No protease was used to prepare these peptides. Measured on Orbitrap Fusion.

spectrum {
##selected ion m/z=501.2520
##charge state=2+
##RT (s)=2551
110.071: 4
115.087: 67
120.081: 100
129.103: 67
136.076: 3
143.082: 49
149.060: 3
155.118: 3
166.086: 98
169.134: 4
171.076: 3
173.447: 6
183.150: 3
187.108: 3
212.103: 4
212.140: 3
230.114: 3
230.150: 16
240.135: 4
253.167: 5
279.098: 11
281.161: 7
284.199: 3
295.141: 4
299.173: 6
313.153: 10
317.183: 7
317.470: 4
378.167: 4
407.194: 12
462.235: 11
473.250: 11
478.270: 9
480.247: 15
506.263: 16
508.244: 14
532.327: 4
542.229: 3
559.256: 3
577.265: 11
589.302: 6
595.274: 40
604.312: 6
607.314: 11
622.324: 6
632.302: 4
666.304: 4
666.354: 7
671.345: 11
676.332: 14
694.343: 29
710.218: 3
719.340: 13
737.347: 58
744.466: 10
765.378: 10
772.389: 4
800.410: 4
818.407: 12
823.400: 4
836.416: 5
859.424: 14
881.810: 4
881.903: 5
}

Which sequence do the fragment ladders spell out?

From precursor m/z 501.2520 and charge 2+, the neutral mass comes to 1000.489 Da.

From a start of water plus a proton (19.018), the y ions read from the C-terminal end:
y1 166.086: +147.068 = F
y ion 671.345: +505.259 = unidentified residues
y ion 772.389: +101.044 = T
y ion 859.424: +87.035 = S
Whole peptide (MH+) minus the last y ion: 142.07 = possibly A + A

b series (read from the N-terminus; start 1.007, a proton):
b2 143.082: +142.075 = possibly A + A
b3 230.114: +87.032 = S
b ion 622.324: +392.210 = unidentified residues
b ion 737.347: +115.023 = D
b ion 836.416: +99.069 = V
Step from the last b ion to MH+ less water: 147.07 = F

The complement of y 671.345 lies 291.16 from b 622.324: a mass that would fit K + Y

Combined: <142.075>ST<291.16>DVF. These steps give only the mass of each gap.

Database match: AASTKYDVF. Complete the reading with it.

142.075 Da is AA, whose residues add up to 142.074.
291.16 Da is KY, whose residues add up to 291.158.
The whole peptide comes to 1000.487 Da, against 1000.489 measured.

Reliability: secure, 99%
Marked peaks: 166.09 y1, 671.35 y5, 772.39 y6, 859.42 y7, 143.08 b2, 230.11 b3, 622.32 b6, 737.35 b7, 836.42 b8, 212.10 b3-18, 313.15 b4-18, 604.31 b6-18, 719.34 b7-18, 818.41 b8-18, 115.09 a2, 212.14 internal TK-18, 230.15 internal TK, 279.10 internal YD, 299.17 internal STK-18, 317.18 internal STK, 378.17 internal YDV, 407.19 internal KYD, 480.25 internal STKY, 506.26 internal KYDV, 508.24 internal TKYD, 120.08 immonium F, 136.08 immonium Y